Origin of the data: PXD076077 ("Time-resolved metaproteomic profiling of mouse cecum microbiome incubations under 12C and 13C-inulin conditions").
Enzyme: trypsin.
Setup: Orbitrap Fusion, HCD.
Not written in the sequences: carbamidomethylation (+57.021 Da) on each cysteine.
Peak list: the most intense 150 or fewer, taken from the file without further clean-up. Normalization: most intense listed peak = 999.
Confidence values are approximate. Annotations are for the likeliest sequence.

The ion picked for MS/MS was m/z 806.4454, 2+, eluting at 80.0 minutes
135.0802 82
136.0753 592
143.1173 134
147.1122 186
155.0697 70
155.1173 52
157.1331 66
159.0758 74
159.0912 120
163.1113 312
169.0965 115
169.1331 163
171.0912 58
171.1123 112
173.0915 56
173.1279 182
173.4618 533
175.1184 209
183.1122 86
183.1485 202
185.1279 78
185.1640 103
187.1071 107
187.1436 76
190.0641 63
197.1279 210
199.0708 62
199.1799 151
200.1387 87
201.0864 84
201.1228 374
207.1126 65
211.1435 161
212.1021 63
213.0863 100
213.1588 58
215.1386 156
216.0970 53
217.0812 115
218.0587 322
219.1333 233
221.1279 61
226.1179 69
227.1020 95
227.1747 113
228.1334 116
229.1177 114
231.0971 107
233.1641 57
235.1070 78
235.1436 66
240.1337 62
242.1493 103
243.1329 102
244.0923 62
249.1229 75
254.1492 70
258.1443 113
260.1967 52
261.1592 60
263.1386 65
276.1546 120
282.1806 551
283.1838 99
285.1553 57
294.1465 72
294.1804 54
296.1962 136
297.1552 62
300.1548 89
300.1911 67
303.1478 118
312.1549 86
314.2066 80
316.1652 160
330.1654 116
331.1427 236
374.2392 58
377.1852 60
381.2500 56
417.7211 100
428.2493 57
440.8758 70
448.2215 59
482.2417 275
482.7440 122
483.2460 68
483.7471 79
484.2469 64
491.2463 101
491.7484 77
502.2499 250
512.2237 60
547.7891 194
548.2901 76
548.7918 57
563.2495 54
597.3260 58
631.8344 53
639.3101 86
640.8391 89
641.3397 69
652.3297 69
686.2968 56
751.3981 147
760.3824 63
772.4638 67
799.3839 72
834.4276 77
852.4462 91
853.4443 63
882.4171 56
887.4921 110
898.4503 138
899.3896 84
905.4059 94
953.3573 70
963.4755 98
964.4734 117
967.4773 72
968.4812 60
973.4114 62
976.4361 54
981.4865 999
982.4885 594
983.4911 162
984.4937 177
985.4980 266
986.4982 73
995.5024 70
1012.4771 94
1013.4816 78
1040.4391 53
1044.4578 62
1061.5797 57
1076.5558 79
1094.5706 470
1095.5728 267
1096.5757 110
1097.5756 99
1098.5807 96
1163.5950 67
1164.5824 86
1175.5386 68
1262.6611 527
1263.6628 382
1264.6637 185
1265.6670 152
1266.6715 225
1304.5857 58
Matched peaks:
- a2, 169.1331
- b2, 197.1279
- y2-18, 201.1228
- y2, 219.1333
- int(LVS-18), 282.1806
- int(LVS-18) M+1, 283.1838
- int(PVP), 294.1804
- b3, 296.1962
- int(LVS), 300.1911
- int(VPD), 312.1549
- y3-18, 314.2066
- int(VTE), 330.1654
- b7, 652.3297
- b8, 751.3981
- b9-18, 834.4276
- b9, 852.4462
- b9 M+1, 853.4443
- b10-18, 963.4755
- b10-18 M+1, 964.4734
- b10, 981.4865
- b10 M+1, 982.4885
- b10 M+2, 983.4911
- b10 M+3, 984.4937
- b11-18, 1076.5558
- b11, 1094.5706
- b11 M+1, 1095.5728
- b11 M+2, 1096.5757
- b11 M+3, 1097.5756
- b13-18, 1262.6611
- b13-18 M+1, 1263.6628
- b13-18 M+2, 1264.6637
- b13-18 M+3, 1265.6670
Assignment: VPVPDGSVTELVSILS (very strong, 99%)
PTMs: none | Molecular formula: C72H122N16O25 | Calculated mass: 1610.8767 Da | Precursor mass error: -0.3 ppm | Matched intensity: 36% | Bond coverage: 8 of 15 | Measured neutral mass: 1610.876 Da